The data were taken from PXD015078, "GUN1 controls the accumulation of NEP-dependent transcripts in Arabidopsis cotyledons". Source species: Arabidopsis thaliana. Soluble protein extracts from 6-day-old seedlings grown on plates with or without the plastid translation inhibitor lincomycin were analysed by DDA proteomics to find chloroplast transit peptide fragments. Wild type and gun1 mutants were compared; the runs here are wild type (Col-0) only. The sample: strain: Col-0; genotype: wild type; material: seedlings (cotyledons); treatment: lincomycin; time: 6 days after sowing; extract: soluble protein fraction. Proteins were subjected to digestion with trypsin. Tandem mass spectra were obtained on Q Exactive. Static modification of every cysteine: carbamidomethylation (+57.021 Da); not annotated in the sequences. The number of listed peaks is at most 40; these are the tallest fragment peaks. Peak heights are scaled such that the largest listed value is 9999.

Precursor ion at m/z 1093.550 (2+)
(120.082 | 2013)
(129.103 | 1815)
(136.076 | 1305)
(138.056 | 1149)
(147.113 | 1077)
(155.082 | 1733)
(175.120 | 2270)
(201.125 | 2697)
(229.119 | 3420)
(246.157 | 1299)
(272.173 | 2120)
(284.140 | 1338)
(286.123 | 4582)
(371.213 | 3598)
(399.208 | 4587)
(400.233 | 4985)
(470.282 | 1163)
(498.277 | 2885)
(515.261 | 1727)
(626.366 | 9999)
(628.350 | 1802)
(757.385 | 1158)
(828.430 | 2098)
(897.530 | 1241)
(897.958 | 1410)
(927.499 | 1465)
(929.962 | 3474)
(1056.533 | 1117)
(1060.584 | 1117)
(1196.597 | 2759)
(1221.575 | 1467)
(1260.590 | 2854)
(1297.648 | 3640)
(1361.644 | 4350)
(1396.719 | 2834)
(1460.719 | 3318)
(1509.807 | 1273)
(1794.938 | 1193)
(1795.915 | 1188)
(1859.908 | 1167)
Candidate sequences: {"EVVPGMIVTGM[Oxidation]EVAEIDGAPR": "99%"}
Elemental formula: C93H156N24O32S2
Explained intensity: 67%
Cleavages seen: 14 of 20
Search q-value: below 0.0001
Order not shown by the fragments: E1-V2, P4-I7, G10-M11, G18-A19
Fragment matches:
(120.082 | 2013) [unknown]
(129.103 | 1815) [unknown]
(136.076 | 1305) [unknown]
(138.056 | 1149) [unknown]
(147.113 | 1077) [unknown]
(155.082 | 1733) [int PG]
(175.120 | 2270) [y(1)]
(201.125 | 2697) [a(2)]
(229.119 | 3420) [b(2)]
(246.157 | 1299) [unknown]
(272.173 | 2120) [y(2)]
(284.140 | 1338) [unknown]
(286.123 | 4582) [int PGM]
(371.213 | 3598) [unknown]
(399.208 | 4587) [int PGMI]
(400.233 | 4985) [y(4)]
(470.282 | 1163) [unknown]
(498.277 | 2885) [int PGMIV]
(515.261 | 1727) [y(5)]
(626.366 | 9999) [unknown]
(628.350 | 1802) [y(6)]
(757.385 | 1158) [y(7)]
(828.430 | 2098) [y(8)]
(897.530 | 1241) [unknown]
(897.958 | 1410) [y(18)-CH4SO++]
(927.499 | 1465) [y(9)]
(929.962 | 3474) [y(18)++]
(1056.533 | 1117) [y(10)]
(1060.584 | 1117) [unknown]
(1196.597 | 2759) [y(12)-CH4SO]
(1221.575 | 1467) [unknown]
(1260.590 | 2854) [y(12)]
(1297.648 | 3640) [y(13)-CH4SO]
(1361.644 | 4350) [y(13)]
(1396.719 | 2834) [y(14)-CH4SO]
(1460.719 | 3318) [y(14)]
(1509.807 | 1273) [y(15)-CH4SO]
(1794.938 | 1193) [unknown]
(1795.915 | 1188) [unknown]
(1859.908 | 1167) [unknown]